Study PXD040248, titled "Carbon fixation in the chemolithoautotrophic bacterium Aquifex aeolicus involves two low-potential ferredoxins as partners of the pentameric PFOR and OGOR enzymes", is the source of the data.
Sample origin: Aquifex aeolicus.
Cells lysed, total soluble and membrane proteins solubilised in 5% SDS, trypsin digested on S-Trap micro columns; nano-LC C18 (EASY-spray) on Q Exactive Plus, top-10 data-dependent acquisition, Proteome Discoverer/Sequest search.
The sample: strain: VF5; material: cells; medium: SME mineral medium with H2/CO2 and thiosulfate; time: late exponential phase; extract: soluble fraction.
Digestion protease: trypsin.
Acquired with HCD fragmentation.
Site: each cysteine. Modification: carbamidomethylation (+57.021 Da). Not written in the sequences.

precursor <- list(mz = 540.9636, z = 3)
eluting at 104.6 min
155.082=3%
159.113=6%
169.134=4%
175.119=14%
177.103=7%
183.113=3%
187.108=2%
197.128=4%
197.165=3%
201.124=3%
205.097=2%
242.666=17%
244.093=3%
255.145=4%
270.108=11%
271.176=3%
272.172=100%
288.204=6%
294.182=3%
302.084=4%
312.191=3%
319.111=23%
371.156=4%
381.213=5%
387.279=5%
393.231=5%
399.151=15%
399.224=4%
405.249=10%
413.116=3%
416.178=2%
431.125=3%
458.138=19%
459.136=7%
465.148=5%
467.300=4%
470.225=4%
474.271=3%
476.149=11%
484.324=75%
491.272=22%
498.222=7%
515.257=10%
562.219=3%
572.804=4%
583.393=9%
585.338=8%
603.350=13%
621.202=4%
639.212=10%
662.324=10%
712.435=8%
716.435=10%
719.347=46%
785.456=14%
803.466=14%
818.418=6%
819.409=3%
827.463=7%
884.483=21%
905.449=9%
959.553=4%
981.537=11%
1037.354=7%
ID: KYLPTLSVGFQDPR
ID confidence: high
Formula: C75H117N19O21; Monoisotopic mass: 1619.8671 Da; Precursor error: +1.1 ppm; Bond coverage: 9 of 13; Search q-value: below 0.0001; From protein: Polyamine aminopropyltransferase 1 (speE1, O66473); Organism: Aquifex aeolicus; Measured neutral mass: 1619.869 Da; Order taken from the database: K1-L3, P4-T5, Q11-D12
Fragment ions:
y1: 175.119
y2: 272.172
y4: 515.257
y5: 662.324
y6: 719.347
y7: 818.418
y8: 905.449
b3: 405.249
b5: 603.350
b6: 716.435
b7: 803.466
b9: 959.553
y2-NH3: 255.145
b5-H2O: 585.338
b7-H2O: 785.456
b7-H2O 2+: 393.231
internal-SV-CO: 159.113
internal-GF-CO: 177.103
internal-LS-H2O: 183.113
internal-SV: 187.108
internal-LS: 201.124
internal-GF: 205.097
internal-QD: 244.093
internal-LPT-H2O: 294.182
internal-LPT: 312.191
internal-PTLS: 399.224